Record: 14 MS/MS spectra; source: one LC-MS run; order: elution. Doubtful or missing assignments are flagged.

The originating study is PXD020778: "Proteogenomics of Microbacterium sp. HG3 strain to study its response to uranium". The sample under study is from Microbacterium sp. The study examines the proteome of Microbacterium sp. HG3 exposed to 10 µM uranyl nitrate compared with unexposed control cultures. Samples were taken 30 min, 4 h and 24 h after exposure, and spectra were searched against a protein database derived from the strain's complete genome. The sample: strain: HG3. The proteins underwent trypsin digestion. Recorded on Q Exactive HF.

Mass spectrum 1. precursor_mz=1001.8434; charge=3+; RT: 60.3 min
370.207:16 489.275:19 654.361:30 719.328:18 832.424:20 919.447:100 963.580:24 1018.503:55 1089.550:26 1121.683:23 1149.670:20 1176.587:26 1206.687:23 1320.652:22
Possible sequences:
1) LQQAGRPLVSVGPYSEGSSAVSIDDTAAAR as its M+1 isotope [90%]
Bond coverage: 13 of 29
Explained peaks:
y5: 489.275
y7 +DD: 719.328
y8 +I: 832.424
y9 +S: 919.447
y10 +V: 1018.503
y11 +A: 1089.550
y12 +S: 1176.587
y14 +GS: 1320.652
b3 +LQQ: 370.207
b6 +AGR: 654.361
b9 +PLV: 963.580
b11 +SV: 1149.670
b12 +G: 1206.687

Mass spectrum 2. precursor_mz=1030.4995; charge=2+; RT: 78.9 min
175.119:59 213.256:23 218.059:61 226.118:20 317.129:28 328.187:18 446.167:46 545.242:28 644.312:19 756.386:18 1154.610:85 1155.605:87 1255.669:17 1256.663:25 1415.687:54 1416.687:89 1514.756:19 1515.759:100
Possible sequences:
1) GC[Carbamidomethyl]VEVVC[Carbamidomethyl]TPQAIIEQAER as its M+1 isotope [85%]
2) none of these [15%]
Bond coverage: 8 of 17
Explained peaks:
y1 +R: 175.119
y10: 1154.610
y11 +T: 1255.669
y12 +C[Carbamidomethyl]: 1415.687
y13 +V: 1514.756
b2 +GC[Carbamidomethyl]: 218.059
b3 +V: 317.129
b4 +E: 446.167
b5 +V: 545.242
b6 +V: 644.312
int PQ: 226.118
int VEV: 328.187
y10 iso1: 1155.605
y11 iso1: 1256.663
y12 iso1: 1416.687
y13 iso1: 1515.759

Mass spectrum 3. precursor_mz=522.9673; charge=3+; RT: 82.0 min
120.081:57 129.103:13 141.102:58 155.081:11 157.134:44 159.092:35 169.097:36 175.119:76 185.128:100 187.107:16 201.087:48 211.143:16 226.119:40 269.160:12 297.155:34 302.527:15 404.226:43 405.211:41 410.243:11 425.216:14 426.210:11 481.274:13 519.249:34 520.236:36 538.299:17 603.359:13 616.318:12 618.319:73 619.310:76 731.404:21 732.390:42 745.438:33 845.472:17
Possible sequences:
1) IALPAGAQLIVDTQ[Deamidated]R [75%]
2) LALPAGAQLIVDTQ[Deamidated]R [20%]
Explained peaks (best match):
y1 +R: 175.119
y3 +TQ[Deamidated]: 405.211
y4 +D: 520.236
y5 +V: 619.310
y6 +I: 732.390
y7 +L: 845.472
b2 +IA: 185.128
a2: 157.134
int PAG: 226.119
int PAGA: 297.155
int PAGAQ: 425.216
int PAGAQL: 538.299

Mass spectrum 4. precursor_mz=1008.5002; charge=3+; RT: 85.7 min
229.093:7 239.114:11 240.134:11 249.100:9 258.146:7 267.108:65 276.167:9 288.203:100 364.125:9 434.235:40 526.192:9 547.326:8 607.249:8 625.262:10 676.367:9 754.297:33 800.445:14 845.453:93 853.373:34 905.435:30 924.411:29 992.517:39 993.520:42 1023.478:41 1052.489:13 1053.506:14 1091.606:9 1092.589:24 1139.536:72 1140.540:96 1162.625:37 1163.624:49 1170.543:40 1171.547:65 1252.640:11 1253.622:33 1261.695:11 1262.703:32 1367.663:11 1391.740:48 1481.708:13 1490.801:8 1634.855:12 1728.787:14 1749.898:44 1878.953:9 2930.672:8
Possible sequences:
1) EKMVAAGLPDFGPVQNN[Deamidated]ISFNDEIGTTR as its M+2 isotope [35%]
2) EKMVAAGLPDFGPVQN[Deamidated]NISFNDEIGTTR as its M+2 isotope [30%]
3) EKMVAAGLPDFGPVQNNISFNDEIGTTR as its M+3 isotope [25%]
Explained peaks (best match):
y2 +TR: 276.167
y4 +GT: 434.235
y5 +I: 547.326
y6 +E: 676.367
y8 +ND: 905.435
y9 +F: 1052.489
y10 +S: 1139.536
y11 +I: 1252.640
y12 +N[Deamidated]: 1367.663
y13 +N: 1481.708
b2 +EK: 258.146
b8: 800.445
b2-H2O: 240.134
y10 iso1: 1140.540

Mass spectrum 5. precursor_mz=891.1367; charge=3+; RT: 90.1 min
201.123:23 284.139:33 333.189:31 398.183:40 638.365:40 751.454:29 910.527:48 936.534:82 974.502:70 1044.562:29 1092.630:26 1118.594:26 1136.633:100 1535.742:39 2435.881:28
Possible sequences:
1) REPVGVIGQVTPWNYPLNM[Oxidation]AVWK as its M+1 isotope [75%]
2) REPVGVIGQVTPWN[Deamidated]YPLNM[Oxidation]AVWK [15%]
Explained peaks (best match):
y2 +WK: 333.189
y8: 974.502
b6: 638.365
b7 +I: 751.454
b9 +GQ: 936.534
b11 +VT: 1136.633
int VT: 201.123
int PW: 284.139
int PWN: 398.183

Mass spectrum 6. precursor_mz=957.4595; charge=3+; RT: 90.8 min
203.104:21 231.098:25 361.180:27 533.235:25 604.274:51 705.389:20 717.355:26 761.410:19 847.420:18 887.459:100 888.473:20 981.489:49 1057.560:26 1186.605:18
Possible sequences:
1) TRFWLGGYGPAM[Oxidation]DGSAEGIGLLAGDEGR as its M+1 isotope [90%]
Bond coverage: 9 of 27
Explained peaks:
y3 +EGR: 361.180
y5 +GD: 533.235
y6 +A: 604.274
y7 +L: 717.355
y9 +GL: 887.459
y11 +GI: 1057.560
y12 +E: 1186.605
b6: 761.410
b8 +GY: 981.489

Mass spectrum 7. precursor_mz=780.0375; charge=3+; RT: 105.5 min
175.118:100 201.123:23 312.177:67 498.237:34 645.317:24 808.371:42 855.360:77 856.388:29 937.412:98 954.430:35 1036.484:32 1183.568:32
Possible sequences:
1) VC[Carbamidomethyl]HTIDEVVTFVEYFGEHR as its M+1 isotope [99%]
Bond coverage: 9 of 18
Explained peaks:
y1 +R: 175.118
y2 +H: 312.177
y4 +GE: 498.237
y5 +F: 645.317
y6 +Y: 808.371
y7 +E: 937.412
y8 +V: 1036.484
b7: 855.360
b8 +V: 954.430
int VT: 201.123

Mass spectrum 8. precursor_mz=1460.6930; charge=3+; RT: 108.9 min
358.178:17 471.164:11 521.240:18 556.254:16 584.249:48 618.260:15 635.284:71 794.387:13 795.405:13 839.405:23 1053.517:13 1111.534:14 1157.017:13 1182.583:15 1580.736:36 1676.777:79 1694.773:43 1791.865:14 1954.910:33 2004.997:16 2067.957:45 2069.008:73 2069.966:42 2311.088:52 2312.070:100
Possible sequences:
1) DAM[Oxidation]HIPITDAQLEENPYLPPYYNPGPQDETIQYMLER as its M+2 isotope [85%]
2) DAM[Oxidation]HIPITDAQLEENPYLPPYYN[Deamidated]PGPQDETIQYMLER as its M+1 isotope [5%]
Bond coverage: 10 of 36
Explained peaks (best match):
y6: 839.405
y9 +ETI: 1182.583
y14: 1676.777
y19: 2311.088
b4: 471.164
b5 +I: 584.249
b7 +PI: 794.387
b14: 1580.736
b15 +N: 1694.773
b17 +PY: 1954.910
b18 +L: 2067.957
a5: 556.254
int PPY: 358.178
int PPYY: 521.240
int PPYYN: 635.284

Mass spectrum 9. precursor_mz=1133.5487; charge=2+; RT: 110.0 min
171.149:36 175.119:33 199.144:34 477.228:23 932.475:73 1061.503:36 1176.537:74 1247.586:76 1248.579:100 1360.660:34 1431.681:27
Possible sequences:
1) VVYDLDEALADEPDAVMMLR as its M+1 isotope [90%]
Bond coverage: 9 of 19
Explained peaks:
y1 +R: 175.119
y8: 932.475
y9 +E: 1061.503
y10 +D: 1176.537
y11 +A: 1247.586
y12 +L: 1360.660
y13 +A: 1431.681
b2 +VV: 199.144
b4 +YD: 477.228
a2: 171.149
y11 iso1: 1248.579

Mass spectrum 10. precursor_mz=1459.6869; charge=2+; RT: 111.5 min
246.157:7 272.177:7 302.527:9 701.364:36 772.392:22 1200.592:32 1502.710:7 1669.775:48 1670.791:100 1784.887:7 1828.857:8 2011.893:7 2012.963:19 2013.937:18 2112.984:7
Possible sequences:
1) WIETEFVNDIPAWDGELEAPAASEAR as its M+2 isotope [30%]
2) WIETEFVN[Deamidated]DIPAWDGELEAPAASEAR as its M+1 isotope [25%]
3) none of these [45%]
Explained peaks (best match):
y2 +AR: 246.157
y7: 701.364
y8 +A: 772.392
y12: 1200.592
y16: 1669.775
a2: 272.177
y16 iso1: 1670.791

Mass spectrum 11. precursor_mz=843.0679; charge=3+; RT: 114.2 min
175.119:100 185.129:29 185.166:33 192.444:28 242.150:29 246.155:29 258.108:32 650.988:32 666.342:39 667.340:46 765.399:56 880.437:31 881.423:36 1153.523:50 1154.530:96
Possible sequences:
1) ALGEAAVIDPGMFTGSEDVSWFAR as its M+1 isotope [90%]
Bond coverage: 8 of 23
Explained peaks:
y1 +R: 175.119
y2 +A: 246.155
y5 +SWF: 666.342
y6 +V: 765.399
y7 +D: 880.437
y10 +GSE: 1153.523
b2 +AL: 185.129
b3 +G: 242.150
int GEA: 258.108
y5 iso1: 667.340
y10 iso1: 1154.530

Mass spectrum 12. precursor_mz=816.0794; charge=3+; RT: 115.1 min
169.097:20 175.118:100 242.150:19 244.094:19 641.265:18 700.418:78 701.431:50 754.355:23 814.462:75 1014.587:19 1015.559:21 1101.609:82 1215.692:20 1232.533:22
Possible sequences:
1) GHDIAM[Oxidation]IYQDALSSLNPAMLIR as its M+1 isotope [50%]
2) GHDIAM[Oxidation]IYQ[Deamidated]DALSSLNPAMLIR [40%]
Protein match: ABC transporter (MLI01_02760, A0A4Y4B0V5) | Location: 450-471
Explained peaks (best match):
y1 +R: 175.118
y6: 700.418
y7 +N: 814.462
y10 +SSL: 1101.609
b6: 641.265
b7 +I: 754.355
int PA: 169.097
int QD: 244.094

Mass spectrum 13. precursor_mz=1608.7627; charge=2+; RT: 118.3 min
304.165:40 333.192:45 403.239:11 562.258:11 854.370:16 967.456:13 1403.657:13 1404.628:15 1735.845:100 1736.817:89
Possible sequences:
1) GFVVLDSYNQELDPKEWLDIEYNDWK as its M+1 isotope [60%]
2) GFVVLDSYN[Deamidated]QELDPKEWLDIEYNDWK [25%]
3) GFVVLDSYNQ[Deamidated]ELDPKEWLDIEYNDWK [5%]
Explained peaks (best match):
y2 +WK: 333.192
y4 +ND: 562.258
y6 +EY: 854.370
y7 +I: 967.456
y13: 1735.845
b3 +GFV: 304.165
b4 +V: 403.239

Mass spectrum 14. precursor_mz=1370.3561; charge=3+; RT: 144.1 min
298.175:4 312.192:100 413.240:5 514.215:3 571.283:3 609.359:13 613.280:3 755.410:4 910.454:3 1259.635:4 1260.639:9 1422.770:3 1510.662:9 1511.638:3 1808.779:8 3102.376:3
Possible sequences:
1) AWIEALAFTANAPSGLYLVPEPAESGTEPGTEEVPVTPPV as its M+2 isotope [55%]
2) AWIEALAFTAN[Deamidated]APSGLYLVPEPAESGTEPGTEEVPVTPPV as its M+1 isotope [5%]
3) none of these [40%]
Explained peaks (best match):
y3 +PPV: 312.192
y4 +T: 413.240
y6 +PV: 609.359
b5: 571.283
b7 +LA: 755.410
b12: 1259.635
int PVT: 298.175
int PGTEE: 514.215
int PGTEEV: 613.280
b12 iso1: 1260.639